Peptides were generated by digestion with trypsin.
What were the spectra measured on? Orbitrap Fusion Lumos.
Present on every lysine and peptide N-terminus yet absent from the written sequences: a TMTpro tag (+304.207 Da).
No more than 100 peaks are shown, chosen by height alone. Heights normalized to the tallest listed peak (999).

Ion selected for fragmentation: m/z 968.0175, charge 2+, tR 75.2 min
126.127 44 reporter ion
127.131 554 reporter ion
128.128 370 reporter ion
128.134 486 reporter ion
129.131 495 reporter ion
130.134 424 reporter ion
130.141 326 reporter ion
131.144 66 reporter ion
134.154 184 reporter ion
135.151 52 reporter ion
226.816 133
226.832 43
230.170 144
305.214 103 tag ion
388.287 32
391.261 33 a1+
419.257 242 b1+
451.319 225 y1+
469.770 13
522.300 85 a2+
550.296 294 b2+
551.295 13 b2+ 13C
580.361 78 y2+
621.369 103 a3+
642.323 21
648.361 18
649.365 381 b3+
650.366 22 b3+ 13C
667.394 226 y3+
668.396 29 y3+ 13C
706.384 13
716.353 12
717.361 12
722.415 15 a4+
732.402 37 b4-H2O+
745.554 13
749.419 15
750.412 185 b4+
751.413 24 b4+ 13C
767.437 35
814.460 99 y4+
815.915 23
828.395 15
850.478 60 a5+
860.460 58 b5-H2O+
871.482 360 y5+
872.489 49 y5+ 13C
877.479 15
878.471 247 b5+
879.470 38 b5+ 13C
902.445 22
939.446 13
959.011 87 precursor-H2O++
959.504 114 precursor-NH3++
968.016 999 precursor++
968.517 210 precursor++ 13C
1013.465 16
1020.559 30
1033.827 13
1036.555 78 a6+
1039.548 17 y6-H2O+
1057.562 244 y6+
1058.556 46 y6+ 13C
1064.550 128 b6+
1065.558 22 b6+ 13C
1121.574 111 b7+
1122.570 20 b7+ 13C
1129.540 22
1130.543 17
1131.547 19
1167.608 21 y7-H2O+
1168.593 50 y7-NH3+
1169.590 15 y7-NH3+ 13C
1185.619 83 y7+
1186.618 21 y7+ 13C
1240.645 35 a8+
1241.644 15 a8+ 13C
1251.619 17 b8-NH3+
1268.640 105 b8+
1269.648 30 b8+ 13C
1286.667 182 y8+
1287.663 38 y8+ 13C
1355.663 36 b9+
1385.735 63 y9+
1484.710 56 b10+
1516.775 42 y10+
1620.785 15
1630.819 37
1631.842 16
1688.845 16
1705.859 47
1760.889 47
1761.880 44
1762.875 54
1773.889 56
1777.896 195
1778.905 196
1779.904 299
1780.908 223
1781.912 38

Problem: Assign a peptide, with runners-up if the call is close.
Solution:
1. NMVTQWGFSEK (prob. 99%)

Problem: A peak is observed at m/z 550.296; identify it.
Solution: Peak m/z 550.296 -> b2+: the first 2 residues (NM), charge 1+.

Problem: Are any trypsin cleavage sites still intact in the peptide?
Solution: Zero.

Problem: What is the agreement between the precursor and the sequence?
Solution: Computed m/z 968.0181, giving -0.7 ppm error.

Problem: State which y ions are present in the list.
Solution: y1, y2, y3, y4, y5, y6, y7, y8, y9 and y10.